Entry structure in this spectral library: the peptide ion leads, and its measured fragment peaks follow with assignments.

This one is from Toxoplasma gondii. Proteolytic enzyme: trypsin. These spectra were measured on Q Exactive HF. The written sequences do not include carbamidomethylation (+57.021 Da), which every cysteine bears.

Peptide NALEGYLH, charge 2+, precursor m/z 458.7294
```text
(70.066, 7)
(72.081, 8)
(84.045, 4) "Imm-E-18"
(86.097, 60) "Imm-L/I"
(87.056, 9) "a1"
(88.040, 19)
(102.091, 10)
(110.071, 24) "Imm-H"
(113.071, 8)
(120.081, 11)
(136.076, 12) "Imm-Y"
(141.065, 17)
(156.076, 100) "y1"
(157.134, 8) "int AL-28"
(158.092, 55) "a2"
(185.129, 4) "int AL"
(186.087, 31) "b2"
(199.180, 9)
(203.102, 6)
(210.426, 5)
(210.451, 11)
(227.114, 8)
(240.134, 5)
(243.134, 5) "int LE"
(269.160, 25) "y2"
(299.106, 38)
(299.168, 14) "b3"
(301.104, 5)
(304.049, 5)
(328.161, 7)
(350.134, 6) "int EGY"
(435.224, 8)
(463.215, 5) "int LEGY"
(489.244, 15) "y4"
(490.267, 6)
(589.315, 6)
(600.276, 14) "y5-18"
(618.287, 18) "y5"
(690.355, 7)
(731.364, 11) "y6"
```
Assignment confidence: 98%

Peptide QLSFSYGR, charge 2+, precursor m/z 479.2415
```text
(70.066, 16)
(72.081, 20)
(74.061, 15)
(84.045, 31) "Imm-Q-17"
(84.081, 10)
(86.097, 62) "Imm-L/I"
(101.071, 17) "a1"
(102.055, 22)
(110.071, 22)
(120.081, 78) "Imm-F"
(130.086, 11)
(136.075, 15) "Imm-Y"
(147.112, 14)
(156.077, 17)
(175.119, 25) "y1"
(196.144, 57)
(197.128, 40)
(201.123, 20) "int LS"
(207.112, 29) "int SF-28"
(214.155, 41) "a2"
(224.139, 22) "b2-18"
(232.140, 13) "y2"
(235.108, 14) "int SF"
(288.202, 21)
(304.033, 11)
(304.073, 12)
(312.157, 13) "b3-17"
(355.124, 19)
(395.204, 20) "y3"
(401.288, 39)
(426.159, 10)
(461.227, 10)
(470.237, 51) "precursor-18^2"
(482.234, 90) "y4"
(514.372, 29)
(585.406, 27)
(629.305, 36) "y5"
(714.454, 17)
(716.333, 100) "y6"
(829.424, 10) "y7"
```
Assignment confidence: 99%